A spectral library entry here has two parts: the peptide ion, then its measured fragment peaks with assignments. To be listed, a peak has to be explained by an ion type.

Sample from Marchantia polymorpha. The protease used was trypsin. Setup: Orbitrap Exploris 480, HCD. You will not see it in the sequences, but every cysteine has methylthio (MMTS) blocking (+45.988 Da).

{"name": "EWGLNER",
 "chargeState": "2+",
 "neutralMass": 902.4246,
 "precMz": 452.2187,
 "mz": [143.118, 158.092, 159.091, 171.112, 175.119, 244.092, 288.134, 298.118, 304.161, 355.139, 379.184, 401.177, 418.203, 531.287, 571.282, 588.308, 774.386],
 "intensity": [1193, 251, 793, 386, 1970, 358, 1382, 1088, 762, 266, 505, 743, 3472, 1057, 674, 10000, 355],
 "ion": ["int(GL-28)", "y1-17", "imm. W", "int(GL)", "y1", "int(NE)", "a2", "b2-18", "y2", "b3-18", "y6-17^2+", "y3-17", "y3", "y4", "y5-17", "y5", "y6"]}
Confidence: 99%